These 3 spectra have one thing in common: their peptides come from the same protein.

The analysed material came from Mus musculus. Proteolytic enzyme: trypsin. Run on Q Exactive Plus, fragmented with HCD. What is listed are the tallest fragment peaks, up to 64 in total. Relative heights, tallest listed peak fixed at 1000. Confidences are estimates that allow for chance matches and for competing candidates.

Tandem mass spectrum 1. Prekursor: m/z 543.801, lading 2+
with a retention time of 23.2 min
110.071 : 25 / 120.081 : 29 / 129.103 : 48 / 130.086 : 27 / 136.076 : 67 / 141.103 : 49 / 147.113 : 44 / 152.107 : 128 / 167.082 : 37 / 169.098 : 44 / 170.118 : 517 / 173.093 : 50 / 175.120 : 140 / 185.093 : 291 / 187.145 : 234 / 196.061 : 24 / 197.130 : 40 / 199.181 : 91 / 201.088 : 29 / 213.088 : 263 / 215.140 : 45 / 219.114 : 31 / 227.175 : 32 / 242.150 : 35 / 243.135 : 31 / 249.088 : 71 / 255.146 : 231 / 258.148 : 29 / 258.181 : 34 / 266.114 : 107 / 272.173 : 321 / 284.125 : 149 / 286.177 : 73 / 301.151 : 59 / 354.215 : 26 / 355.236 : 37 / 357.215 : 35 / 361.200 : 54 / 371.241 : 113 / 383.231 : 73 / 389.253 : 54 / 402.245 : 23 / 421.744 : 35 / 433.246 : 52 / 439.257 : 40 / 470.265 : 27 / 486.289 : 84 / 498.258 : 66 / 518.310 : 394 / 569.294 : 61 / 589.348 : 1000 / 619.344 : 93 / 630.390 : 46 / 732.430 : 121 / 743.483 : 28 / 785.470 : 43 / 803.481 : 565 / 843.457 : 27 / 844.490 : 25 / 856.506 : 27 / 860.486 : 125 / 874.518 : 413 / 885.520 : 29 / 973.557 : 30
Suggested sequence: DPAK(hib)AFVPR
ID confidence: 90%
Fragment annotation: 120.08 = imm F; 141.10 = internal PA-CO; 169.10 = internal PA; 175.12 = y1; 185.09 = a2; 197.13 = internal VP; 213.09 = b2; 219.11 = internal AF; 255.15 = y2-NH3; 258.18 = internal AK(hib)-CO; 266.11 = b3-H2O; 272.17 = y2; 284.13 = b3; 286.18 = internal AK(hib); 354.22 = y3-NH3; 357.22 = internal AK(hib)A; 371.24 = y3; 383.23 = internal PAK(hib); 402.25 = y6^2+; 433.25 = internal K(hib)AF; 470.27 = a4; 486.29 = y8^2+; 498.26 = b4; 518.31 = y4; 569.29 = b5; 589.35 = y5; 803.48 = y6; 874.52 = y7

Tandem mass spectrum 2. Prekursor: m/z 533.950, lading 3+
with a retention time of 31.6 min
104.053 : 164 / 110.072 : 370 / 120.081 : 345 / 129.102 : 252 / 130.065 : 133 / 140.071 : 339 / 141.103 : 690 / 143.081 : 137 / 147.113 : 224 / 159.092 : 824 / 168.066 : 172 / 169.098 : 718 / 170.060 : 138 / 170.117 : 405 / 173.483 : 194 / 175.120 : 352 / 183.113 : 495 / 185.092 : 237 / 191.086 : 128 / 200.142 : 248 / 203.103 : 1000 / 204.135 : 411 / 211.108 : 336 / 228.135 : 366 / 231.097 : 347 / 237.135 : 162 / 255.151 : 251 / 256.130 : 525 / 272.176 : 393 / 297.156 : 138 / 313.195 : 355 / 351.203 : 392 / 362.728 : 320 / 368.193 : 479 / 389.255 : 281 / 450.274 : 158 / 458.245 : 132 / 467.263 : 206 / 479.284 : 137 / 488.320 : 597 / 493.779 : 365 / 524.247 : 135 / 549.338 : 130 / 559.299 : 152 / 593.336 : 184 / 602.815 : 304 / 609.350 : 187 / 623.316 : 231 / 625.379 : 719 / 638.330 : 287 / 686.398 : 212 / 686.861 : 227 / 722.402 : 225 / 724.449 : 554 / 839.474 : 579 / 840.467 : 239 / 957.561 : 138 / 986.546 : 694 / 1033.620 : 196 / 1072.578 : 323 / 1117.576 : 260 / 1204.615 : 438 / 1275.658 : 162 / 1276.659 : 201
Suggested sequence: INPASMFDVHVK(hib)R
ID confidence: 90%
Fragment annotation: 104.05 = imm M; 110.07 = imm H; 120.08 = imm F; 141.10 = internal PA-CO; 169.10 = internal PA; 175.12 = y1; 200.14 = a2; 211.11 = b2-NH3; 228.14 = b2; 237.14 = internal VH; 256.13 = internal PAS; 313.20 = y4^2+; 362.73 = y5^2+; 389.26 = y2; 458.25 = y11^3+; 488.32 = y3; 493.78 = y7^2+; 559.30 = y8^2+; 602.82 = y9^2+; 625.38 = y4; 638.33 = y10^2+; 686.86 = y11^2+; 724.45 = y5; 839.47 = y6; 986.55 = y7; 1117.58 = y8; 1204.62 = y9; 1275.66 = y10; 1276.66 = y10 isotope

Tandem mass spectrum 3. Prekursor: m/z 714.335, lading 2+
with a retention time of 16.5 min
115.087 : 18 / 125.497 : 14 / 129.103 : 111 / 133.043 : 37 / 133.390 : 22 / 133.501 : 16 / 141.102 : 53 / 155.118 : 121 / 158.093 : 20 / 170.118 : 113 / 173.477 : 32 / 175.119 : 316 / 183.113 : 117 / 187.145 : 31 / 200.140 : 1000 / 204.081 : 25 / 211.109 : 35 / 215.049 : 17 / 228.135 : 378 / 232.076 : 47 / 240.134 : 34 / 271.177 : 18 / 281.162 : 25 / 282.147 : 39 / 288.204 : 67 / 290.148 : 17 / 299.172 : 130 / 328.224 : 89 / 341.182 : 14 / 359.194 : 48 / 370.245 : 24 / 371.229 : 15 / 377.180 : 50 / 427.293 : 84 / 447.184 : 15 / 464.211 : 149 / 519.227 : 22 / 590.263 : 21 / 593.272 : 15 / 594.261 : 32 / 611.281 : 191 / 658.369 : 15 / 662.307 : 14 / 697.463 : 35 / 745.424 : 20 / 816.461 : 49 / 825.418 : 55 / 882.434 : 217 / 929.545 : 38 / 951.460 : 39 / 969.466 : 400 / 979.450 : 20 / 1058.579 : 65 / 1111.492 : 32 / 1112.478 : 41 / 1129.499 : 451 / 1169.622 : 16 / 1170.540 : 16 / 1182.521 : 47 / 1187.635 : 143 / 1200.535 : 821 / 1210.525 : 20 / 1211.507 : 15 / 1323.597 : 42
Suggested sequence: NIAC(cam)SGK(hib)FSSDR
ID confidence: 90%
Fragment annotation: 133.04 = imm C(cam); 158.09 = y1-NH3; 175.12 = y1; 200.14 = a2; 204.08 = internal AC(cam)-CO; 211.11 = b2-NH3; 228.14 = b2; 232.08 = internal AC(cam); 271.18 = a3; 281.16 = b3-H2O; 282.15 = b3-NH3; 290.15 = y2; 299.17 = b3; 341.18 = internal SGK(hib)-H2O; 359.19 = internal SGK(hib); 377.18 = y3; 447.18 = y4-NH3; 464.21 = y4; 519.23 = internal C(cam)SGK(hib); 593.27 = y5-H2O; 611.28 = y5; 825.42 = y6; 882.43 = y7; 951.46 = y8-H2O; 969.47 = y8; 1111.49 = y9-H2O; 1112.48 = y9-NH3; 1129.50 = y9; 1182.52 = y10-H2O; 1200.54 = y10

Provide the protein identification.
Glycogen phosphorylase, brain form (Pygb, Q8CI94).

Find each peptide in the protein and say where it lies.
INPASMFDVHVKR (558-570), DPAKAFVPR (594-602), NIACSGKFSSDR (805-816).

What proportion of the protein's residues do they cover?
Covered: 34 of 843 residues = 4%.